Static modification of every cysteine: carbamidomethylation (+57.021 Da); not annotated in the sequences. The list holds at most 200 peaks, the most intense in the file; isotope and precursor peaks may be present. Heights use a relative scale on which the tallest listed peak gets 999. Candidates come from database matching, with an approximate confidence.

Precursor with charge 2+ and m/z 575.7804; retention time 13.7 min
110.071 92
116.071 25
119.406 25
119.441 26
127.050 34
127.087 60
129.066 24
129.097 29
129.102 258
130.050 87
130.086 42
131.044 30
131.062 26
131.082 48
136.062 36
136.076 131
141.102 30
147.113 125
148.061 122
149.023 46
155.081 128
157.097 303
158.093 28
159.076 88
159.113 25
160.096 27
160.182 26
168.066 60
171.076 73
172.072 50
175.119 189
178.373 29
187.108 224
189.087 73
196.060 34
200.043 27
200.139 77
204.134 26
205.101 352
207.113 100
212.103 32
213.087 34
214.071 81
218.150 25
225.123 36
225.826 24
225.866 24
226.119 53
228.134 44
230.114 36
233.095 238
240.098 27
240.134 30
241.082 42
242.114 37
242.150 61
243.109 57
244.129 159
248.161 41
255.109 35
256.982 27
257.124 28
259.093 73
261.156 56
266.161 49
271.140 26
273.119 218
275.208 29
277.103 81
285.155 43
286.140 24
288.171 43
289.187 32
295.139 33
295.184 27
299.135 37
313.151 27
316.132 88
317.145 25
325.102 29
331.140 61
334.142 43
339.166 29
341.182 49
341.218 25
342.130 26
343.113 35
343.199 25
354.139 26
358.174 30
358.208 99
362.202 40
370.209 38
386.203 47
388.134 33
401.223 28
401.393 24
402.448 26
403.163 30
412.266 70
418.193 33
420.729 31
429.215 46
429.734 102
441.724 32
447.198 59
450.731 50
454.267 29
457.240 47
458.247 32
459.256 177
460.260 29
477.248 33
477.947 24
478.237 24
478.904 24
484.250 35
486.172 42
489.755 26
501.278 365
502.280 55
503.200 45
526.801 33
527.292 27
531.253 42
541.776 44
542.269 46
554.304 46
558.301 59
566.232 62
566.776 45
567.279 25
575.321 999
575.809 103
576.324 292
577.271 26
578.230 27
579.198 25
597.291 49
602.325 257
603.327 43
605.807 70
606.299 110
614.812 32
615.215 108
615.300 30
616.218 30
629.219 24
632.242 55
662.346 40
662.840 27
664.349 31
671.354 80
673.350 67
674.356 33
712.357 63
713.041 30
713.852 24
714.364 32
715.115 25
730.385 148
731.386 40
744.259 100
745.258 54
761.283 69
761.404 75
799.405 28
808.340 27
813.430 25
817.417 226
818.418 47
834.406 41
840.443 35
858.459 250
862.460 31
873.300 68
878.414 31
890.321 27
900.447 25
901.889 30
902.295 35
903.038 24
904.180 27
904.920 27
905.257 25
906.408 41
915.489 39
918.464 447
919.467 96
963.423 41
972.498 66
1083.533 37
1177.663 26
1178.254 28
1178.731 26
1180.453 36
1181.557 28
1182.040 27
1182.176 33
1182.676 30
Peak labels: y(1) +R (175.12); y(5) (501.28); y(6) +T (602.33); y(7) +Q (730.39); y(8) +S (817.42); y(9) +T (918.46); b(2) +TM (233.10); b(3) +T (334.14); y(1)-17 (158.09); y(5)-17 (484.25); y(8)-18 (799.41); y(9)-18 (900.45); y(9)-18(2+) (450.73); b(3)-18 (316.13); b(4)-18 (403.16); a(2) (205.10); parent-18(2+) (566.78); internal AAS-18 (212.10); internal AAS (230.11); internal PAA (240.13); internal TSQ-18 (299.14); internal TSQ (317.15); internal TPAA (341.18); internal TSQT (418.19); y(5) iso1 (502.28); parent-18(2+) iso1 (567.28); y(6) iso1 (603.33); y(7) iso1 (731.39); y(8) iso1 (818.42); y(9) iso1 (919.47)
Interpretation: TMTSQTPAASR
Match confidence: 99%
Molecular formula: C45H79N15O18S; Calculated mass: 1149.5448 Da; Mass error: +1.2 ppm; Matched intensity: 24%; Cleavages seen: 6 of 10; Source protein: [histone H3]-trimethyl-L-lysine(4) demethylase (A0A0F7SKY7); Position in protein: 18-28; Organism: Phaffia rhodozyma

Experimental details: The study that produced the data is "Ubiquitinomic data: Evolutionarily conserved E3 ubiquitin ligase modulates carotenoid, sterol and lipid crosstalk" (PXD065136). Sampled organism(s): Phaffia rhodozyma. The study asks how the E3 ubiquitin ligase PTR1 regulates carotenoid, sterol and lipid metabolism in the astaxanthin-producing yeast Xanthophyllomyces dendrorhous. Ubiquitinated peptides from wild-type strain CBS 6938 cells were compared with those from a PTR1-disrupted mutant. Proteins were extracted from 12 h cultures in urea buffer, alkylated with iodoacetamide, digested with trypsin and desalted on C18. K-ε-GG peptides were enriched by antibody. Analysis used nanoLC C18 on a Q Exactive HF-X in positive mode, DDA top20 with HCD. Sample details: strain: CBS 6938; material: cells; time: 12 h culture; extract: K-ε-GG ubiquitin remnant peptide enrichment. The protease used was trypsin. Fragment spectra were generated by HCD and measured on Q Exactive HF-X.